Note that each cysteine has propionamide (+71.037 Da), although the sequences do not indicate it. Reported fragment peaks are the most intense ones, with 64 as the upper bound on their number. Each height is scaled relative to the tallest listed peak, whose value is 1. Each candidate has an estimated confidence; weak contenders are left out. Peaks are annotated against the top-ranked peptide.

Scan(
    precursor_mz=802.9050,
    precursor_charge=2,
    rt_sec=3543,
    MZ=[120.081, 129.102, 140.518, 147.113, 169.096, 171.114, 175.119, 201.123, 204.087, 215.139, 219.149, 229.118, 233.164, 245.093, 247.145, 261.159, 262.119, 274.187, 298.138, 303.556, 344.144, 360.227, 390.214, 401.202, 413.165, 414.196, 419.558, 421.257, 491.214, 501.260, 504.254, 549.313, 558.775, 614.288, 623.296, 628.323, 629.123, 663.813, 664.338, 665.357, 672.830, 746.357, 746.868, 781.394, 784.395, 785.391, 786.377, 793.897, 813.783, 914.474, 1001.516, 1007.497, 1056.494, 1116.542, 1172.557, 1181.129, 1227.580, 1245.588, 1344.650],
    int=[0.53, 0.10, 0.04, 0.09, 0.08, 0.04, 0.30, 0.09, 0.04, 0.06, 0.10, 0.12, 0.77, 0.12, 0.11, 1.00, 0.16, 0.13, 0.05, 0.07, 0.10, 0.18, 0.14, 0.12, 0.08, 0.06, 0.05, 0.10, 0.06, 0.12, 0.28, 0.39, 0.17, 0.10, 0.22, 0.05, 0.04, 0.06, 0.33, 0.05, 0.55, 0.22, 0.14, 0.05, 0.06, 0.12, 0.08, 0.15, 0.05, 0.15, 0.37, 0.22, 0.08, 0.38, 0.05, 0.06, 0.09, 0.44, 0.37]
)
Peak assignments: 175.119 y1; 274.187 y2; 421.257 y3; 549.313 y4; 664.338 y5; 401.202 y6(2+); 914.474 y7; 1001.516 y8; 501.260 y8(2+); 1116.542 y9; 558.775 y9(2+); 1245.588 y10; 623.296 y10(2+); 1344.650 y11; 672.830 y11(2+); 746.357 y12(2+); 261.159 b2; 360.227 b3; 1056.494 b9; 1227.580 y10-H2O; 614.288 y10-H2O(2+); 233.164 a2; 793.897 precursor-H2O(2+); 201.123 SI internal; 219.149 FV-CO internal; 229.118 VE internal; 247.145 FV internal; 344.144 VED internal; 491.214 FVED internal; 120.081 imm F
Ranked matches: {"LFVEDSIHDQFVR": 0.99}
PTMs: none; Calculated mass: 1603.7995 Da; Mass error: -2.5 ppm; Cleavages seen: 12 of 12; From protein: 10-formyltetrahydrofolate dehydrogenase (ALDH1L1, E1BMG9); Residues: 713-725; Observed mass: 1603.795 Da; Stretches of unproven order: none

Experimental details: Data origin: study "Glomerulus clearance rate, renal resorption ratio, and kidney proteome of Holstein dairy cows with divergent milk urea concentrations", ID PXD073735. Material from Bos taurus was analysed. The sample: strain: German Holstein; material: kidney cortex and medulla; medium: total mixed ration, 15% crude protein. The digesting enzyme was trypsin. The peptides were measured on Q Exactive HF.